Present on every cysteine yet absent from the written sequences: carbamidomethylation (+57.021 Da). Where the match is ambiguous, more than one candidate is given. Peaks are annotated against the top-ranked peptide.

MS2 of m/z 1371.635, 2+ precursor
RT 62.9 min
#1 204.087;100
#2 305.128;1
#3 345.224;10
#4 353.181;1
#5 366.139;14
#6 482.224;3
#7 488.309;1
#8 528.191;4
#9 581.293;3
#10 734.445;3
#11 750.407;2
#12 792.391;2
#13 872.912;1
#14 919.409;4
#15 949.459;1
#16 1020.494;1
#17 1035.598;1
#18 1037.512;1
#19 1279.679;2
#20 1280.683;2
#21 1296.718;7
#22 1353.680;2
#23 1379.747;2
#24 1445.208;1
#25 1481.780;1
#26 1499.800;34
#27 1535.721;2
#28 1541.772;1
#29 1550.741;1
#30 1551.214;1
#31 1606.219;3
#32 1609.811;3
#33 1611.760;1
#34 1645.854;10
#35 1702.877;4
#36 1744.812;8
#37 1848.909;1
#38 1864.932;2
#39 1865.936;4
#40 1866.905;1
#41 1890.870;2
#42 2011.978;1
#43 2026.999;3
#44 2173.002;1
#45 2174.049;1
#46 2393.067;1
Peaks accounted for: y4 (488.309) | y6 (734.445) | y9 (1035.598) | b9 (1037.512) | b7-NH3 (792.391) | b9-NH3 (1020.494) | ox HexNAc (204.087) | ox HexHexNAc (366.139) | ox Hex2HexNAc (528.191) | Y1++ (750.407) | Y0 (1296.718) | Y1 (1499.800) | Y1+Fuc (1645.854) | Y2 (1702.877) | Y2+Fuc (1848.909) | Y3 (1864.932) | Y4 (2026.999) | Y3 isotope (1865.936)
Call: FN[Glycan:HexNAc4Hex3Fuc1]STLFVDIIK as its M+1 isotope (0.90)
Formula: C118H189N17O56
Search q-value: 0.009
Taxon: Psylliodes chrysocephalus
Observed mass: 2741.255 Da (M+1 peak)
Residues whose order the peaks leave open: F1-N2, S3-L5, F6-V7, D8-I9, I10-K11

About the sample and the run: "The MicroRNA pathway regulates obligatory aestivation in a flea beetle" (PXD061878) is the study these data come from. Species: Psylliodes chrysocephalus. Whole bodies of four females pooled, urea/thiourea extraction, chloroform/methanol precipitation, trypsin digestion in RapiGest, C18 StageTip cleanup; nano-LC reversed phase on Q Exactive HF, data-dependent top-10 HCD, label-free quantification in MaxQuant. Experimental condition: material: whole body, adult females (pool of 4). The digest was prepared with trypsin. Dissociation method: HCD.